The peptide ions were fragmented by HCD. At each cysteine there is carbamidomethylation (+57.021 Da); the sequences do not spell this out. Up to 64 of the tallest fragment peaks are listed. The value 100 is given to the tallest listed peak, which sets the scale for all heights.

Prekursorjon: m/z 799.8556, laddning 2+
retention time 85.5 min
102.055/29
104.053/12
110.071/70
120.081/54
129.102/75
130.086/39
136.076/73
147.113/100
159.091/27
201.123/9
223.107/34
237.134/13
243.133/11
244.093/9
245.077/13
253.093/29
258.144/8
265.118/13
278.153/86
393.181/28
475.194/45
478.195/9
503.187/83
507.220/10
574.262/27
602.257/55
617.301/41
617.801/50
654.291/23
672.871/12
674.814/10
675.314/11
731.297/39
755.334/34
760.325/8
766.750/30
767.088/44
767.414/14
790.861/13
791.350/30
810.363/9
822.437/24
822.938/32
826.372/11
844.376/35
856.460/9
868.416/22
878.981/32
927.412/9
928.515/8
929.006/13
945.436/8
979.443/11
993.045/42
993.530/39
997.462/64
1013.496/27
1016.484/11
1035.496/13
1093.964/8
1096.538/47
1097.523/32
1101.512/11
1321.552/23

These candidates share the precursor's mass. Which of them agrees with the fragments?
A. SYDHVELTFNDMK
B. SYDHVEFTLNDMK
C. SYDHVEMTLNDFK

A

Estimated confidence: highly likely, 90%
Fragment matches: {"imm. E": 102.055, "imm. M": 104.053, "imm. H": 110.071, "imm. F": 120.081, "y1-H2O": 129.102, "y1-NH3": 130.086, "imm. Y": 136.076, "y1": 147.113, "a2": 223.107, "int(HV)": 237.134, "int(EL)": 243.133, "int(DH)": 253.093, "y2": 278.153, "y3": 393.181, "a4": 475.194, "int(TFND)": 478.195, "b4": 503.187, "y4": 507.220, "a5": 574.262, "b5": 602.257, "y10++": 617.301, "y10++ isotope": 617.801, "y5": 654.291, "y11++": 674.814, "y11++ isotope": 675.314, "b6": 731.297, "y6": 755.334, "parent-H2O++": 790.861, "parent-NH3++": 791.350, "b7-H2O": 826.372, "b7": 844.376, "y7": 868.416, "b8-H2O": 927.412, "b8": 945.436, "y8-H2O": 979.443, "y8": 997.462, "y9": 1096.538, "b11": 1321.552}